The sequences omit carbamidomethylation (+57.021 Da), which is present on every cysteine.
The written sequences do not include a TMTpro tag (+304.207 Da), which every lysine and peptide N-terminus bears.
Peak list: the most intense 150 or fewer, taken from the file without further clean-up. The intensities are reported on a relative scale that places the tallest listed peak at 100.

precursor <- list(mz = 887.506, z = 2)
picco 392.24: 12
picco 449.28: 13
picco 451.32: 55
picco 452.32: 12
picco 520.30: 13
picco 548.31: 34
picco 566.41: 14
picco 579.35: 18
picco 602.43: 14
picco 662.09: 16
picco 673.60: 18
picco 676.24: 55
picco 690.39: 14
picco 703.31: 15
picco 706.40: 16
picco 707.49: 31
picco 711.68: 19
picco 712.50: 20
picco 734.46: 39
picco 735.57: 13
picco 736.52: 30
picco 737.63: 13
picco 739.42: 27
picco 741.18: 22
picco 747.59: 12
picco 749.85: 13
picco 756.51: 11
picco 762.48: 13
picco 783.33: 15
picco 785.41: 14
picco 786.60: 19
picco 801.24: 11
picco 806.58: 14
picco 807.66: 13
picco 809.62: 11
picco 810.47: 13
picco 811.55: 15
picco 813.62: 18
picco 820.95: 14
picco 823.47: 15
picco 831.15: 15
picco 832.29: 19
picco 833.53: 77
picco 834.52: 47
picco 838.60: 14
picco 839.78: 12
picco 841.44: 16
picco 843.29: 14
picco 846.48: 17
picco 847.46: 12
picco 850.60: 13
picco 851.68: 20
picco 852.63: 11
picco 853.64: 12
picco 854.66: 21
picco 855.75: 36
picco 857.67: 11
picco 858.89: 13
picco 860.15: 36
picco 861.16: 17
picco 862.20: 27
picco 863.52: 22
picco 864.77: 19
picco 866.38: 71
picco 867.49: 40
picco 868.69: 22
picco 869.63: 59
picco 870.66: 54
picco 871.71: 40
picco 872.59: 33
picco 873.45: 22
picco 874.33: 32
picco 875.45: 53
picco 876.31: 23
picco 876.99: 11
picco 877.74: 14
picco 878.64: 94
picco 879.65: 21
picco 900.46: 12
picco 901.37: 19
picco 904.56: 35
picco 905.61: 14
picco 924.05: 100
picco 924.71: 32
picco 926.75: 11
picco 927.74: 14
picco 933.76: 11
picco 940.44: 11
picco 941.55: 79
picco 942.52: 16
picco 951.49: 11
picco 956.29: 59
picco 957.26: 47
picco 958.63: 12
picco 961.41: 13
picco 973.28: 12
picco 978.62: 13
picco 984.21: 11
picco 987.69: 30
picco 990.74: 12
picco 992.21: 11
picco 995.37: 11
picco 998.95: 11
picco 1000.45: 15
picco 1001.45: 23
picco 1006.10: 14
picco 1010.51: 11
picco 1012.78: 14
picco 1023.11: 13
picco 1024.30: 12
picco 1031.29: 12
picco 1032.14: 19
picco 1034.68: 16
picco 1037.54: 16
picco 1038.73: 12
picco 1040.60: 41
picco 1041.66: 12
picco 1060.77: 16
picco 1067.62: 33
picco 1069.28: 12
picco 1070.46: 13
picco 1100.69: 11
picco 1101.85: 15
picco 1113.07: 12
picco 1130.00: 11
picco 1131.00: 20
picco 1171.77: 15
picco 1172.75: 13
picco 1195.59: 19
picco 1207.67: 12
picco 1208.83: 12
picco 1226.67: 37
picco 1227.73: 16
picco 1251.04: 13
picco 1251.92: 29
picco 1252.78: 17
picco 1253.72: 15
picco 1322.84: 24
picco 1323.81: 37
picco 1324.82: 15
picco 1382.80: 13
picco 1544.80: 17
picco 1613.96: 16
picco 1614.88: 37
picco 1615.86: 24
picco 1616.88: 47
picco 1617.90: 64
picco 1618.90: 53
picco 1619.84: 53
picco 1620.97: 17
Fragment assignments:
451.32: y1
579.35: y2
707.49: y3
941.55: y5
1040.60: y6
1226.67: y7
1382.80: y9
392.24: b1
449.28: b2
548.31: b3
734.46: b4
833.53: b5
904.56: b6
1067.62: b7
1195.59: b8
1323.81: b9
690.39: y3-NH3
520.30: a3
706.40: a4
878.64: p-H2O++
452.32: y1 13C
735.57: b4 13C
834.52: b5 13C
905.61: b6 13C
942.52: y5 13C
1041.66: y6 13C
1227.73: y7 13C
1324.82: b9 13C
Matches:
#1 SGVWVAYQQK 99%
PTMs: only the fixed ones | Formula: C70[13C]14H130N16[15N]4O21 | Cleavages seen: 9 of 9 | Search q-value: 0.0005 | Residues whose order the peaks leave open: none

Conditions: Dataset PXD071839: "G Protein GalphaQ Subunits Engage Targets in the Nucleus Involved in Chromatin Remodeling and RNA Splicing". Material from Homo sapiens was analysed. The protein sample was treated with trypsin for digestion. Fragmentation by CID; spectra measured on Orbitrap Fusion. Fragment masses are of low resolution, good to about 0.5 m/z.